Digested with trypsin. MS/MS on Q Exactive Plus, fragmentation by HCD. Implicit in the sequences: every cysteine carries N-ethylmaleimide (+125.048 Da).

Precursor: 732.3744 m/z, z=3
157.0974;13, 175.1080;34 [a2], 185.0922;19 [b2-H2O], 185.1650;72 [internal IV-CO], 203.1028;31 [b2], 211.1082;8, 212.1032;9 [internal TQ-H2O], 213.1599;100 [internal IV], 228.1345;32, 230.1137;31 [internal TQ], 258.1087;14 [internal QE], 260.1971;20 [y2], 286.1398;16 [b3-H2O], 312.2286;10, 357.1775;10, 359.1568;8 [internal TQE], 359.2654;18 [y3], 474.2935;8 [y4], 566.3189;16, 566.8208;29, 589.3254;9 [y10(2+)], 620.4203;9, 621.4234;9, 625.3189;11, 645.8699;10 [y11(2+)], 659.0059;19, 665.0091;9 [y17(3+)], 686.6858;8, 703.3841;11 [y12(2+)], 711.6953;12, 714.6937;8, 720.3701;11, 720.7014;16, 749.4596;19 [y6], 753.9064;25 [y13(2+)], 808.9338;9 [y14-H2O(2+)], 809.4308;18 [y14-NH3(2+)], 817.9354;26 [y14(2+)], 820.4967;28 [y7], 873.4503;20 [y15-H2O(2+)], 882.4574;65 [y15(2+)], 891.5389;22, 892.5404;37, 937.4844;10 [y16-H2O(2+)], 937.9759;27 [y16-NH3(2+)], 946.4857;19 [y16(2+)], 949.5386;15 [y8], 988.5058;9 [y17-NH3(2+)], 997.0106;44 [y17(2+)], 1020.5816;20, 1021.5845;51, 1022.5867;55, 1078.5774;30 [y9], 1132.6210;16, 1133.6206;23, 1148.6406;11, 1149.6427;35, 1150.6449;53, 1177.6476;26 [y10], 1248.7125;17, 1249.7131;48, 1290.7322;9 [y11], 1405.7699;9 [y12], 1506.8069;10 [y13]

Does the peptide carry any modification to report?
Yes. Modification list: deamidation on Q11.

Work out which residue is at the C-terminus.
Lysine (K)

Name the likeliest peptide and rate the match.
TTTQEQTDIVQ(+0.98)EAFKDVLK (prob. 99%)